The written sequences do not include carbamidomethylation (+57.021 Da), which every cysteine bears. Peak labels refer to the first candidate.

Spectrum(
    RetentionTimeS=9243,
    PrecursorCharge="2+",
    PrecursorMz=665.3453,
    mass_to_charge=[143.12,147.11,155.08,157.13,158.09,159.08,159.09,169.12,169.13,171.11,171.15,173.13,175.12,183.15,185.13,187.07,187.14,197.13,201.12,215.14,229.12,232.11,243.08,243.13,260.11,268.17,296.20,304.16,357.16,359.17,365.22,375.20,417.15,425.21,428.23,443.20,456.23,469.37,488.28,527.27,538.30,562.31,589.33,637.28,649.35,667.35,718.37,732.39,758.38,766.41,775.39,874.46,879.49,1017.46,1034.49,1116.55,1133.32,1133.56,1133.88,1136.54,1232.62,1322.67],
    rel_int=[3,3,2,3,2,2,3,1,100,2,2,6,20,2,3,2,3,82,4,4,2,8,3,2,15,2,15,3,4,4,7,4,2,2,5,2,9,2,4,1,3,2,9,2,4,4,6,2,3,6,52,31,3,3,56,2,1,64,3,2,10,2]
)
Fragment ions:
175.12  y1 +R
304.16  y2 +E
375.20  y3 +A
488.28  y4 +L
589.33  y5 +T
718.37  y6 +E
775.39  y7 +G
874.46  y8 +V
1034.49  y9 +C
1133.56  y10 +V
1232.62  y11 +V
197.13  b2 +PV
296.20  b3 +V
456.23  b4 +C
158.09  y1-NH3
1017.46  y9-NH3
169.13  a2
428.23  a4
157.13  LA-CO internal
159.08  GE-CO internal
185.13  LA internal
187.07  GE internal
187.14  TL-CO internal
215.14  TL internal
232.11  VC-CO internal
260.11  VC internal
359.17  VVC internal
Rank 1: PVVCVGETLAER 99%
Precursor error: +0.2 ppm; Backbone bonds with an ion: 11 of 11; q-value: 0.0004; Protein match: Triosephosphate isomerase (cbbJ2, Q1LPW5); Position in protein: 120-131; Neutral mass: 1328.676 Da; Termini: one end was not made by the enzyme

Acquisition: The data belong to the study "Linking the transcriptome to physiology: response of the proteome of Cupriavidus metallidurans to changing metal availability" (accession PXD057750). Sample: Cupriavidus metallidurans CH34. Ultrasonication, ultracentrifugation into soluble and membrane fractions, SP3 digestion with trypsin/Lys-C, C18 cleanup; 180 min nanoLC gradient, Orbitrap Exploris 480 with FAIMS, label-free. The sample: medium: Tris-buffered mineral salt medium with sodium gluconate. Digest: trypsin. Spectra were acquired by HCD fragmentation; the instrument was Orbitrap Exploris 480.